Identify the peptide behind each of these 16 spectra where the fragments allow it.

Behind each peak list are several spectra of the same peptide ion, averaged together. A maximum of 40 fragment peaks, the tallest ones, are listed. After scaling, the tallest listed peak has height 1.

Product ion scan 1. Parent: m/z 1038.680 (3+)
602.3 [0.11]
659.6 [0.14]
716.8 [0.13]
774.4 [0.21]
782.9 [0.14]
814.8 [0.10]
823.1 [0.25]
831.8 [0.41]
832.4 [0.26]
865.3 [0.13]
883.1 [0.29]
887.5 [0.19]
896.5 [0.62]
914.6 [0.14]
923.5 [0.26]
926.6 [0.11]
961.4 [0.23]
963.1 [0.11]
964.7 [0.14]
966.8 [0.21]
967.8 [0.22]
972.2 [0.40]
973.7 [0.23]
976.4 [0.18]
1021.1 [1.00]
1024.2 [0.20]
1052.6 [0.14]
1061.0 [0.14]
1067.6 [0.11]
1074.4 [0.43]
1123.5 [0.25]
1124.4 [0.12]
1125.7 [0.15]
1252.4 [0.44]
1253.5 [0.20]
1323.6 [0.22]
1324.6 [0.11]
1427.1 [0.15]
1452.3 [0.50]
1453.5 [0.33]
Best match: [Dimethyl]-DAPAES[Phospho]DAEEEAEDDDNEGDDS[Phospho]DNESK[Dimethyl], uncertain, 60% or [Dimethyl]-DAPAES[Phospho]DAEEEAEDDDNEGDDSDNES[Phospho]K[Dimethyl], outside chance, 30%
The fragments leave the site open.
Fragment assignments (best match):
602.3	y10^2 or y5-H2O
659.6	y11^2
716.8	y12^2
774.4	y13^2
782.9	y14-H3PO4^2
831.8	y14^2
865.3	b8
883.1	y16-H3PO4^2
887.5	y15-H2O^2
896.5	y15^2
972.2	b18-H3PO4^2
976.4	y9-H3PO4 or b9-H2O
1021.1	b18^2
1061.0	y18^2
1074.4	y9
1123.5	b10
1124.4	b10 13C
1125.7	y19^2
1252.4	b11
1253.5	b11 13C
1323.6	b12
1324.6	b12 13C
1427.1	b25^2
1452.3	b13
1453.5	b13 13C

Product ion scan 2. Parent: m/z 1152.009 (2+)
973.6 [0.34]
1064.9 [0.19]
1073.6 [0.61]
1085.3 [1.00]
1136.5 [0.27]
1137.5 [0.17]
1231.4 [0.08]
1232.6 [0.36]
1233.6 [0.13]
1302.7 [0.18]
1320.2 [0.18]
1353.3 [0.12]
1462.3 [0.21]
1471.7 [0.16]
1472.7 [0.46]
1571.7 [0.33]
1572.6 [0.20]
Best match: no reliable match

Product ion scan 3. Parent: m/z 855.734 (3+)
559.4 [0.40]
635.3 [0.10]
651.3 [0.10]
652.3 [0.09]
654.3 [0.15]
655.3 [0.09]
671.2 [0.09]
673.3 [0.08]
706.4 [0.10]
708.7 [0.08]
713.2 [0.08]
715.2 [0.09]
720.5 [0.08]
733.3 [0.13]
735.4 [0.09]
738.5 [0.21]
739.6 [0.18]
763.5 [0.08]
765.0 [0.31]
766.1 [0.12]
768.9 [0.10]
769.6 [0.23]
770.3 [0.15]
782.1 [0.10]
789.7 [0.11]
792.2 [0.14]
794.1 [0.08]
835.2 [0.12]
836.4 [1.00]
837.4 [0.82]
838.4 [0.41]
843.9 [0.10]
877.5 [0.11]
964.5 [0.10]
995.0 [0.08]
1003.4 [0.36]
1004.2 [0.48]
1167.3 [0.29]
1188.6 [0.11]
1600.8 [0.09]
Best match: [Acetyl]-MISRSY[Phospho]TN[Deamidated]LLDLASGNFPVMGR, outside chance, 25% or [Acetyl]-MISRSY[Phospho]TNLLDLASGN[Deamidated]FPVMGR, outside chance, 20% or [Acetyl]-MIS[Phospho]RSYTNLLDLASGN[Deamidated]FPVMGR, outside chance, 15% or [Acetyl]-MISRS[Phospho]YTNLLDLASGN[Deamidated]FPVMGR, outside chance, 15%
The fragments leave the site open.
Fragment assignments (best match):
559.4	y5
706.4	y6
794.1	y15-H2O^2
836.4	b14-H2O^2 or b14-NH3^2
877.5	y8
964.5	y9
995.0	b17-H2O^2
1004.2	b17^2

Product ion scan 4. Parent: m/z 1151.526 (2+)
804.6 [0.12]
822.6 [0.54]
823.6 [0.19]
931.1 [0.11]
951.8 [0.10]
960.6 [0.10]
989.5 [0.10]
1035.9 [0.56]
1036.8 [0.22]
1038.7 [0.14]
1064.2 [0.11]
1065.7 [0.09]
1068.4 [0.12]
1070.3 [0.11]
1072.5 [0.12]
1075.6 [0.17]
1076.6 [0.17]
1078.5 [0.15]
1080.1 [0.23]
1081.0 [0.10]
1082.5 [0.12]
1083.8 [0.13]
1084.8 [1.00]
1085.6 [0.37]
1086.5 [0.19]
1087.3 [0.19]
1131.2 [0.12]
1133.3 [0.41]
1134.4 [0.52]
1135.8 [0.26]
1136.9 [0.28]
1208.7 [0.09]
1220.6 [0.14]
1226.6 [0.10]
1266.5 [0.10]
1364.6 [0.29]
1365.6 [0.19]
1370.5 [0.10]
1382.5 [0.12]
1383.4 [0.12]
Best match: [Dimethyl]-LSSS[Phospho]PQC[Carbamidomethyl]TLSGSS[Phospho]PPVGSLPK[Dimethyl], uncertain, 50% or [Dimethyl]-LSS[Phospho]SPQC[Carbamidomethyl]TLSGSS[Phospho]PPVGSLPK[Dimethyl], outside chance, 15% or [Dimethyl]-LS[Phospho]SSPQC[Carbamidomethyl]TLSGSS[Phospho]PPVGSLPK[Dimethyl], outside chance, 10%
The fragments leave the site open.
Fragment assignments (best match):
822.6	y8
823.6	y8 13C
989.5	y9
1076.6	y10
1082.5	b9
1220.6	y12
1226.6	b11
1382.5	b13-H3PO4
1383.4	b13-H3PO4 13C

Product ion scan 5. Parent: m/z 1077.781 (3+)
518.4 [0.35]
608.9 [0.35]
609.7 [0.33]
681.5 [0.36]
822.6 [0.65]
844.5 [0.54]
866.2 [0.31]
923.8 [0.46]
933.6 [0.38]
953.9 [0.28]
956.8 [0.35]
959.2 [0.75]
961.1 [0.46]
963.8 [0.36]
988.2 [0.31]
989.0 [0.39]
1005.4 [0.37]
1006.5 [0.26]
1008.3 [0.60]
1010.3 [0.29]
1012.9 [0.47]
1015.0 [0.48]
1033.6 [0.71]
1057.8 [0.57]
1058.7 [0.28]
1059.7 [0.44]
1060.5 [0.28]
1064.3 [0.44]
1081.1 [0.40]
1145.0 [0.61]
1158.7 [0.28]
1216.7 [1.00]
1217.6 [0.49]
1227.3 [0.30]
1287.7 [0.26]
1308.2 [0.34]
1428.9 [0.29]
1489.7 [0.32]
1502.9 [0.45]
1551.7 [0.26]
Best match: [Dimethyl]-TFADLN[Deamidated]RSPADGEGS[Phospho]DSDEANEYYTGGQK[Dimethyl], favoured, 65% or [Dimethyl]-TFADLNRSPADGEGS[Phospho]DSDEAN[Deamidated]EYYTGGQK[Dimethyl], outside chance, 10% or [Dimethyl]-TFADLN[Deamidated]RS[Phospho]PADGEGSDSDEANEYYTGGQK[Dimethyl], outside chance, 5% or [Dimethyl]-TFADLN[Deamidated]RSPADGEGSDS[Phospho]DEANEYYTGGQK[Dimethyl], outside chance, 5%
The fragments leave the site open.
Fragment assignments (best match):
518.4	y5
681.5	y6
844.5	y7
923.8	y25^3 or b18-H3PO4^2
1008.3	y18^2
1081.1	b21-H3PO4^2
1158.7	y10
1227.3	b23-H3PO4^2
1287.7	y11
1428.9	y27-H3PO4^2
1489.7	y13
1502.9	y28-H3PO4^2
1551.7	y28^2

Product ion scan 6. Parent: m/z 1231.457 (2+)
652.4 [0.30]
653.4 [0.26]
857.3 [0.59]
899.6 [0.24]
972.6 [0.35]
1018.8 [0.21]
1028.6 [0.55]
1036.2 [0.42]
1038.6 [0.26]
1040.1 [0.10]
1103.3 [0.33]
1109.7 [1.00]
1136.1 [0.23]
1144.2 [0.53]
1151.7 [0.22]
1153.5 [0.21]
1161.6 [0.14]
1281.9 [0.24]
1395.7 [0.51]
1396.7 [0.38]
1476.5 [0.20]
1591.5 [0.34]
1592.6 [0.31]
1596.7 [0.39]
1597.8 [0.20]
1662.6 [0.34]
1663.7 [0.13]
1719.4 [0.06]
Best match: [Acetyl]-K[Acetyl]VEEVKDES[Phospho]S[Phospho]DDAGMM[Oxidation]GLFD, outside chance, 20% or [Acetyl]-KVEEVK[Acetyl]DES[Phospho]S[Phospho]DDAGM[Oxidation]MGLFD, outside chance, 20% or [Acetyl]-KVEEVK[Acetyl]DES[Phospho]S[Phospho]DDAGMM[Oxidation]GLFD, outside chance, 15%
The fragments leave the site open.
Fragment assignments (best match):
652.4	b5-NH3
857.3	y8
972.6	y9

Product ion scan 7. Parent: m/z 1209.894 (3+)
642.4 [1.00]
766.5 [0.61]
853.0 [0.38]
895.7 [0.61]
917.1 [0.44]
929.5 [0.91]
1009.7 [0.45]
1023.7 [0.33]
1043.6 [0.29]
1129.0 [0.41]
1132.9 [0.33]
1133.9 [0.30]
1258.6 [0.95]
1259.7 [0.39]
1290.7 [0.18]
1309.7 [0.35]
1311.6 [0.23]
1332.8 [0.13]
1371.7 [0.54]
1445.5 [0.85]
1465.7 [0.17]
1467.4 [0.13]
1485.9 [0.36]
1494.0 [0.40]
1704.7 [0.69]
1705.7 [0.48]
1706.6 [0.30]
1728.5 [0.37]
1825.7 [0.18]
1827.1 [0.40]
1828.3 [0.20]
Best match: [Dimethyl]-VK[Dimethyl]NEDGPVIS[Phospho]DTDS[Phospho]EPPFLLSELYDESFLK[Dimethyl], uncertain, 45% or [Dimethyl]-VK[Dimethyl]NEDGPVIS[Phospho]DT[Phospho]DSEPPFLLSELYDESFLK[Dimethyl], outside chance, 20% or [Dimethyl]-VK[Dimethyl]NEDGPVISDT[Phospho]DS[Phospho]EPPFLLSELYDESFLK[Dimethyl], outside chance, 20%
The fragments leave the site open.
Fragment assignments (best match):
642.4	b5
766.5	y6
853.0	b15-H3PO4^2
895.7	b8
929.5	y7
1023.7	b18-H3PO4^2
1129.0	b19^2
1258.6	y10
1259.7	y10 13C
1290.7	b11
1371.7	y11
1494.0	y25^2

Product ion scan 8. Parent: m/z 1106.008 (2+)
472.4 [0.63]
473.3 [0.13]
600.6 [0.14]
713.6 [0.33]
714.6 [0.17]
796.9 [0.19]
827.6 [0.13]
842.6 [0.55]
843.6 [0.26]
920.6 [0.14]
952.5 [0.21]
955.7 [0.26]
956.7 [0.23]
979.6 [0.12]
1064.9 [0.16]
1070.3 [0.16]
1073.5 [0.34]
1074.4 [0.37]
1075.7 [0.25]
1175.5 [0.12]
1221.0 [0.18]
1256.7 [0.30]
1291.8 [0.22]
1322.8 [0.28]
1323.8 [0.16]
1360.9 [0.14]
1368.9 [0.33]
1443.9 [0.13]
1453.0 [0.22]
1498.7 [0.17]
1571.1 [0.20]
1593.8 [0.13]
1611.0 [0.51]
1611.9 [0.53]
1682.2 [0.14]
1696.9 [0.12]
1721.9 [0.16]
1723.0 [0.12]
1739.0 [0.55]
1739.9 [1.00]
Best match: ASN[Deamidated]LEEDEGYFLELQPAER, probable, 90%
Order not fixed by the main ion series: A1-E8, G9-F11, P16-R19
Fragment assignments:
472.4	y4
473.3	y4 13C
600.6	y5
713.6	y6
714.6	y6 13C
842.6	y7
843.6	y7 13C
955.7	y8
1256.7	b11
1322.8	y11
1323.8	y11 13C
1498.7	b13
1593.8	b14-H2O
1721.9	b15-H2O
1723.0	b15-H2O 13C
1739.9	b15

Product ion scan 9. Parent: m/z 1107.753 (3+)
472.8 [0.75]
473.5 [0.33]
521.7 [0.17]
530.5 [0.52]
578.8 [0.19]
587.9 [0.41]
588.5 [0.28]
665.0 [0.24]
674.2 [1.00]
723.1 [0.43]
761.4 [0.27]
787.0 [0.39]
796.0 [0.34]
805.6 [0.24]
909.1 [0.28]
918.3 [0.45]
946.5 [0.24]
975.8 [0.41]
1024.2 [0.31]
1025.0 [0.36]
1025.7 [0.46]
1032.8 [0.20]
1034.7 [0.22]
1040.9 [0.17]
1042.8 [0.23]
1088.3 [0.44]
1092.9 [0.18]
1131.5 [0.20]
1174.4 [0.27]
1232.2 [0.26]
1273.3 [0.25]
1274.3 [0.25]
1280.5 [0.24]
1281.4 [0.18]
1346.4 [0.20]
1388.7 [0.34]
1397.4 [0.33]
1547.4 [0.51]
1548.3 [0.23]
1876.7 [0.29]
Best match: [Dimethyl]-TGEDTNDAENVVDEDEDGDDDGS[Phospho]DEEN[Deamidated]K[Dimethyl]K[Dimethyl], favoured, 75% or [Dimethyl]-TGEDTNDAEN[Deamidated]VVDEDEDGDDDGS[Phospho]DEENK[Dimethyl]K[Dimethyl], outside chance, 10%
The fragments leave the site open.
Fragment assignments (best match):
473.5	y8-H3PO4^2
588.5	y10-H3PO4^2
674.2	y12-H3PO4^2
761.4	b7
918.3	y16-H3PO4^2
975.8	y17-H3PO4^2
1025.0	y17^2 or b19^2
1174.4	b11
1232.2	y22-H3PO4^2
1273.3	y10
1274.3	y10 13C
1388.7	y11 or b13
1397.4	y25-H3PO4^2
1876.7	b17

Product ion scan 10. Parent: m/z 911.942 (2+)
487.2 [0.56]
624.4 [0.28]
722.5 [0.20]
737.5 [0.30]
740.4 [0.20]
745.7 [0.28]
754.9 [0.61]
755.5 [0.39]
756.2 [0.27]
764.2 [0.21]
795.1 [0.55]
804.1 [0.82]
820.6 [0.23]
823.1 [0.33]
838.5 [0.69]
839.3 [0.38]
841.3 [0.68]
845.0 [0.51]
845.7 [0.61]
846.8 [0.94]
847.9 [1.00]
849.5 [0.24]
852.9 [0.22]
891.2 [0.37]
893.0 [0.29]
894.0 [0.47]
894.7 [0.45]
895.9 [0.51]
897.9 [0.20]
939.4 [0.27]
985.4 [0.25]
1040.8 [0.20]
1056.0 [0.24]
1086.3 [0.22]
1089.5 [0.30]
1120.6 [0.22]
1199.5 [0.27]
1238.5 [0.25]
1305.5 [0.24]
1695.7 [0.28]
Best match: [Dimethyl]-VAPTQVLM[Oxidation]TPSS[Phospho]PQSR, probable, 85%
Order not fixed by the main ion series: A2-V6, P10-S12, P13-R16
Fragment assignments:
487.2	y4
624.4	b6
737.5	b7
740.4	y7-H3PO4
764.2	y13^2 or y14-H3PO4^2
838.5	y7
839.3	y7 13C
841.3	y8-H3PO4
939.4	y8
1086.3	y9
1199.5	y10
1238.5	b12-H3PO4
1695.7	y15

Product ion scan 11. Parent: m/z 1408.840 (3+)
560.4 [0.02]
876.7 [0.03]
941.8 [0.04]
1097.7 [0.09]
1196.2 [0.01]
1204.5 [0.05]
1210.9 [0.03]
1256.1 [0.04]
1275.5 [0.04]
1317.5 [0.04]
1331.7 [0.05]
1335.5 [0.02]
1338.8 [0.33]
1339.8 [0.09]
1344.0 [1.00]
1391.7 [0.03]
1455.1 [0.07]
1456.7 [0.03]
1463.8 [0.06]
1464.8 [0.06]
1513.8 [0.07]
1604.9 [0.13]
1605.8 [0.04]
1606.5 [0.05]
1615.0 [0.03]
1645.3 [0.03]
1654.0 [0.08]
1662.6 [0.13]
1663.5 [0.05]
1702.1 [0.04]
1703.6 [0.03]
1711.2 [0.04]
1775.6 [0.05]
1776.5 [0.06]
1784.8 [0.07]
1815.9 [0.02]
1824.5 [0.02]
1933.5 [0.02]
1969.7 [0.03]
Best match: [Acetyl]-GMDVDEDDS[Phospho]DDDEEEDSEDEEEEET[Phospho]PK[Acetyl]K[Acetyl]PEPINK, outside chance, 25% or [Acetyl]-GMDVDEDDS[Phospho]DDDEEEDS[Phospho]EDEEEEETPK[Acetyl]K[Acetyl]PEPINK, outside chance, 20% or [Acetyl]-GMDVDEDDS[Phospho]DDDEEEDS[Phospho]EDEEEEETPKK[Acetyl]PEPINK[Acetyl], outside chance, 5%
The fragments leave the site open.
Fragment assignments (best match):
560.4	b5
1097.7	y18-H3PO4^2
1204.5	y19^2
1317.5	b22-H2O^2
1455.1	y23^2
1463.8	y24-H3PO4^2
1604.9	y13-H3PO4 or y26-H3PO4^2
1654.0	y26^2
1662.6	y27-H3PO4^2
1702.1	y27-H2O^2
1711.2	y27^2
1933.5	b16

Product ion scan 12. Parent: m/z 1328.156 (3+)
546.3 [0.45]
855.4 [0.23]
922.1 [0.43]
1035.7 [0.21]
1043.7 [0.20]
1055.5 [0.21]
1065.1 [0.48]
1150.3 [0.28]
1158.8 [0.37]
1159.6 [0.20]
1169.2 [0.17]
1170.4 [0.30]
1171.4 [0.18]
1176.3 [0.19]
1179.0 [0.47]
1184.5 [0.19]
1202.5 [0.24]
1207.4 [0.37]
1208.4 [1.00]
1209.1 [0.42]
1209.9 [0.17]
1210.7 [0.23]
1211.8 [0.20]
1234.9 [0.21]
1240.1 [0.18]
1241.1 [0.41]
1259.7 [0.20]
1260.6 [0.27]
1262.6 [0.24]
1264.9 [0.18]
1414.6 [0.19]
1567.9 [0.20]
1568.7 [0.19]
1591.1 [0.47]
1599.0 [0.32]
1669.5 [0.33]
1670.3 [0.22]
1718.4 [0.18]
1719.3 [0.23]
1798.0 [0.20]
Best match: [Dimethyl]-IDLDK[Acetyl]PEVEDDDDNDEDDS[Phospho]EDDDEAEGHDGEAGGR, probable, 90%
Order not fixed by the main ion series: I1-D12, D15-D21, A25-E26, G27-D29, G30-E31, A32-R35
Fragment assignments:
546.3	y6
855.4	y9
922.1	y18-H3PO4^2
1055.5	y11
1150.3	y21^2
1158.8	y22-H3PO4^2
1184.5	y12
1207.4	y22^2
1208.4	b31^3
1264.9	y23^2
1414.6	y14
1719.3	b29^2

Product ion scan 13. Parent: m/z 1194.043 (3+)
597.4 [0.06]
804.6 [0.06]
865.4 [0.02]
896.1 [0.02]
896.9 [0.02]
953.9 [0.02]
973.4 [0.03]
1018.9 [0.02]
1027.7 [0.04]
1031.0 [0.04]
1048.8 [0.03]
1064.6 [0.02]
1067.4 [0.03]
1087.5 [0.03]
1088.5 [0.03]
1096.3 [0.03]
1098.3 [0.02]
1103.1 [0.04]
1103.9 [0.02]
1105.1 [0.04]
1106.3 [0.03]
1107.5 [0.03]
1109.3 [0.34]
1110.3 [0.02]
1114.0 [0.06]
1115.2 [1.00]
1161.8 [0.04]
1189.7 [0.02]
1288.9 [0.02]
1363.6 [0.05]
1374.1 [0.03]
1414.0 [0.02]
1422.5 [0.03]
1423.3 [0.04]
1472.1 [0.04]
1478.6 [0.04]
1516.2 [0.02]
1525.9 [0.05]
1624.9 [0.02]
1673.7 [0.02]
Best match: [Acetyl]-PAEEK[Acetyl]PES[Phospho]DEEDESDDEDES[Phospho]EEDDDS[Phospho]EK[Dimethyl], outside chance, 30% or [Acetyl]-PAEEK[Acetyl]PES[Phospho]DEEDES[Phospho]DDEDESEEDDDS[Phospho]EK[Dimethyl], outside chance, 30% or [Acetyl]-PAEEK[Acetyl]PES[Phospho]DEEDES[Phospho]DDEDES[Phospho]EEDDDSEK[Dimethyl], outside chance, 15% or [Acetyl]-PAEEK[Acetyl]PESDEEDES[Phospho]DDEDES[Phospho]EEDDDS[Phospho]EK[Dimethyl], outside chance, 15%
The fragments leave the site open.
Fragment assignments (best match):
865.4	b7
1031.0	y16^2
1115.2	y27-H3PO4^3

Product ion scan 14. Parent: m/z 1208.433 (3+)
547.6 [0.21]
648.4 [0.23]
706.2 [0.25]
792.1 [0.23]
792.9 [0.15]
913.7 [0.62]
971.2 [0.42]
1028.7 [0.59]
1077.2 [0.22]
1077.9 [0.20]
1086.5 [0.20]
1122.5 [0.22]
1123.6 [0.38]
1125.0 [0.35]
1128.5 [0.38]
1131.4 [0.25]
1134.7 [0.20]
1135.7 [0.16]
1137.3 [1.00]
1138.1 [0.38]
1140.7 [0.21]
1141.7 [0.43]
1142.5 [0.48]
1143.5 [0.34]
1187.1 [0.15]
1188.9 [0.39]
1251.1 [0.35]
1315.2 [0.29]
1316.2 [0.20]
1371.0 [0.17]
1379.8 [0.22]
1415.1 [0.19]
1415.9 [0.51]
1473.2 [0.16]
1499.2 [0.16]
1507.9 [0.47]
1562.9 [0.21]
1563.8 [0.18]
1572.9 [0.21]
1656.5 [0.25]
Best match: [Dimethyl]-DAPAES[Phospho]DAEEEAEDDDNEGDDSDN[Deamidated]ESKSEETK[Acetyl], favoured, 80% or [Dimethyl]-DAPAES[Phospho]DAEEEAEDDDNEGDDSDN[Deamidated]ESK[Acetyl]SEETK, outside chance, 5%
The fragments leave the site open.
Fragment assignments (best match):
913.7	y16^2
971.2	y17^2
1028.7	y18^2
1077.9	y19-NH3^2 or y19-H2O^2
1086.5	y19^2
1123.6	b10
1137.3	y30^3
1251.1	y22^2
1315.2	y23^2
1371.0	y24-H2O^2
1379.8	y24^2
1415.9	y25^2
1473.2	y26^2
1656.5	y29^2 or y30-H3PO4^2

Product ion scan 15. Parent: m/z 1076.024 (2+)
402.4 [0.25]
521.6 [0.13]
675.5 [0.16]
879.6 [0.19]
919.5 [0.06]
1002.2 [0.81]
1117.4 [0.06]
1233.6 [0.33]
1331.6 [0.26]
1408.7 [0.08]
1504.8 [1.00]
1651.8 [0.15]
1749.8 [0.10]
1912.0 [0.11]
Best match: [Dimethyl]-LFLFPSSPISGGFGSEGS[Phospho]TK[Dimethyl], outside chance, 30% or [Dimethyl]-LFLFPSSPISGGFGS[Phospho]EGSTK[Dimethyl], outside chance, 25% or [Dimethyl]-LFLFPSSPISGGFGSEGST[Phospho]K[Dimethyl], outside chance, 15% or [Dimethyl]-LFLFPSSPIS[Phospho]GGFGSEGSTK[Dimethyl], outside chance, 10%
The fragments leave the site open.
Fragment assignments (best match):
402.4	b3
521.6	a4
675.5	y7-H3PO4
879.6	y9-H3PO4
1117.4	b10
1233.6	y13-H3PO4
1331.6	y13
1504.8	y16-H3PO4 or b15-H2O
1651.8	b16 or y17-H3PO4
1749.8	y17
1912.0	y19-H3PO4

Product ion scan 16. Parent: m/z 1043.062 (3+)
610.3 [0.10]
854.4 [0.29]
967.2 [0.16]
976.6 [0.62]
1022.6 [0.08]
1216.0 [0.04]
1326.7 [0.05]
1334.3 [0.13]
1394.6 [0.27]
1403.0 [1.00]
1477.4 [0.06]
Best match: no peptide assigned

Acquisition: Source organism: Arabidopsis thaliana. Fragmentation type: CID. Low-resolution MS/MS; allow 0.5 m/z on fragment masses.